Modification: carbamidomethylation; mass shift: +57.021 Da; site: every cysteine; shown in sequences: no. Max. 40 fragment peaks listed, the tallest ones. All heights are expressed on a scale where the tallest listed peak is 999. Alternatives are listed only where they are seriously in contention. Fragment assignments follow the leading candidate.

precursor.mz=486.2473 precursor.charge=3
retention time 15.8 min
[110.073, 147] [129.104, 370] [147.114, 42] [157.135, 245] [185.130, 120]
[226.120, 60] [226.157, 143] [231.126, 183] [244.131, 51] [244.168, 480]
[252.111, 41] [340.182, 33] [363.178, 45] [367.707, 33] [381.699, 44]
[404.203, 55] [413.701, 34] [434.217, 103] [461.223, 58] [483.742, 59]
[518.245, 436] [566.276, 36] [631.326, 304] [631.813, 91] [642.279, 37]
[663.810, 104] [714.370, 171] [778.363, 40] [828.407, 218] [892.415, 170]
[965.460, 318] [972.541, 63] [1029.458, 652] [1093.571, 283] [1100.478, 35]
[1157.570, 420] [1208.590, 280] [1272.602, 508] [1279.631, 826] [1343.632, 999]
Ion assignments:
147.114,y(1) +K
244.168,y(2) +P
404.203,y(3) +C
461.223,y(4) +G
518.245,y(5) +G
631.326,y(6) +L
778.363,y(7) +M[Oxidation]
892.415,y(8) +N
1029.458,y(9) +H
1157.570,y(10) +K
1272.602,y(11) +D
1343.632,y(12) +A
185.130,b(2) +IA
340.182,b(6)++
413.701,b(7)++ +M[Oxidation]
129.104,y(1)-H2O
226.157,y(2)-H2O
714.370,y(7)-CH4SO
828.407,y(8)-CH4SO
1093.571,y(10)-CH4SO
1208.590,y(11)-CH4SO
1279.631,y(12)-CH4SO
663.810,y(12)-NH3++
157.135,a(2)
244.131,internal-DK
252.111,internal-HN
110.073,imm. H
Proposed peptide: IADKHNM[Oxidation]LGGCPK (confidence 99%)
Mods: oxidation on M7 | Chemical formula: C60H101N19O19S2 | Mass error: +16.3 ppm | Matched intensity: 87% | Organism: Schistosoma japonicum | Stretches of unproven order: none

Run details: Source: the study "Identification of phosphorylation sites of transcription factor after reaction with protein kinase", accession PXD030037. The origin of the sample is Malus domestica. The study asks whether the apple kinase MdMPK4 phosphorylates the transcription factor MdERF17, which contributes to chlorophyll degradation in fruit peel. An in vitro kinase assay was run and the reaction product was analysed by LC-MS/MS to map phosphorylation sites. Conditions of this sample: extract: in-gel chymotrypsin digest. Digestion was done with chymotrypsin. These spectra were measured on Q Exactive.